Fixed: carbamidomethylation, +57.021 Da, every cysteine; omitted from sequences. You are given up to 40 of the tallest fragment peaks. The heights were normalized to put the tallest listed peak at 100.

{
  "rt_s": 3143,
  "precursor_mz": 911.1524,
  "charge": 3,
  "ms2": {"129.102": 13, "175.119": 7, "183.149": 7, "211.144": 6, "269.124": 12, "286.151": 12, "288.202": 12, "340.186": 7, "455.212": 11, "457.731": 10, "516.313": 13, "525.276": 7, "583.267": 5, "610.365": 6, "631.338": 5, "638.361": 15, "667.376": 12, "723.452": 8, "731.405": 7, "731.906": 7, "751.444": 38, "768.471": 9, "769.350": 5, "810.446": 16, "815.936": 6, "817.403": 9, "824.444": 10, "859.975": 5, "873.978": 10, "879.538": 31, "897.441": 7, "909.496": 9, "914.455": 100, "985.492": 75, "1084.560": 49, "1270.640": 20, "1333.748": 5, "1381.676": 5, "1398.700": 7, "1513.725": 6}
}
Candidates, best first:
* ERPAAIIKPLEDQWVAPGEDVELR 99%
Mods: none | Molecular formula: C122H195N33O38 | Calculated mass: 2730.4341 Da | Explained intensity: 92% | Cleavages seen: 16 of 23 | Source protein: Obscurin (OBSCN, Q5VST9) | Residues: 2824-2847 | Taxon: Homo sapiens | Order not fixed by the main ion series: E1-R2, P3-A5, P9-E11, G18-E19, V21-E22
Ion assignments: 175.12 -> y1; 183.15 -> int PL-CO; 211.14 -> int PL; 269.12 -> b2-NH3; 286.15 -> b2; 288.20 -> y2; 340.19 -> int PLE; 455.21 -> int PLED; 457.73 -> y8²⁺; 516.31 -> y4; 525.28 -> b5; 583.27 -> int PLEDQ; 610.37 -> a6; 631.34 -> y5; 638.36 -> b6; 667.38 -> b12²⁺; 723.45 -> a7; 731.41 -> b13²⁺; 731.91 -> b13²⁺ M+1; 751.44 -> b7; 769.35 -> int PLEDQW; 815.94 -> b14-NH3²⁺; 817.40 -> y7; 824.44 -> b14²⁺; 873.98 -> b15²⁺; 879.54 -> b8; 909.50 -> b16²⁺; 914.46 -> y8; 985.49 -> y9; 1084.56 -> y10; 1270.64 -> y11; 1333.75 -> b12; 1381.68 -> y12-NH3; 1398.70 -> y12; 1513.73 -> y13

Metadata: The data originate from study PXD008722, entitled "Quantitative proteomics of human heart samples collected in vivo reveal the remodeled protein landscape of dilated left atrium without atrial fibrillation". The sample is from Homo sapiens. Conditions of this sample: material: right atrium biopsy; clinical group: mitral valve regurgitation; fraction: 12. The peptides result from digestion with trypsin. Data were collected with HCD fragmentation on Q Exactive.